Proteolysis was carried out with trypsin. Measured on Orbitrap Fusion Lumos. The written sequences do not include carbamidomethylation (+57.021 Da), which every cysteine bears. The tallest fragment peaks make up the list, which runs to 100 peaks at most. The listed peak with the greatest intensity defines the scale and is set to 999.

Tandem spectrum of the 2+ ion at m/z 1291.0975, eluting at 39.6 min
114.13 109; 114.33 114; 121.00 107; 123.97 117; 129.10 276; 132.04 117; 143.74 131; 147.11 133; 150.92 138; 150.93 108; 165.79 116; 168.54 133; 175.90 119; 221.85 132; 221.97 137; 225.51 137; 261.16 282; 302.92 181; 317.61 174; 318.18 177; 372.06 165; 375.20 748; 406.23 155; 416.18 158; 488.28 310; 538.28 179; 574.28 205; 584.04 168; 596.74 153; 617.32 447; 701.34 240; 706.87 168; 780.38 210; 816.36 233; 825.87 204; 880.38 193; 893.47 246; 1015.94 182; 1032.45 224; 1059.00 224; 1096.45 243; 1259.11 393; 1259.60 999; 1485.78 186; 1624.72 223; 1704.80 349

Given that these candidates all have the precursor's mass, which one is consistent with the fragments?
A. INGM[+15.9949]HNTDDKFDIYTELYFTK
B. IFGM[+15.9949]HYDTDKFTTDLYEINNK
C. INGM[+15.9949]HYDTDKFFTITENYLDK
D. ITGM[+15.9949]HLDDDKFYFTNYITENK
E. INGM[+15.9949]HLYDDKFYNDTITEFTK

Result: B, IFGM[+15.9949]HYDTDKFTTDLYEINNK.

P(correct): 0.99
Assignments:
375.20 y3
617.32 y5
488.28 y4
261.16 b2
129.10 y1-H2O
893.47 y7
1096.45 b9
701.34 b6-CH4SO
816.36 b7-CH4SO
1059.00 y17++
1624.72 b14-CH4SO
780.38 y6
880.38 b7
1485.78 y12
538.28 b5-CH4SO
318.18 b3
147.11 y1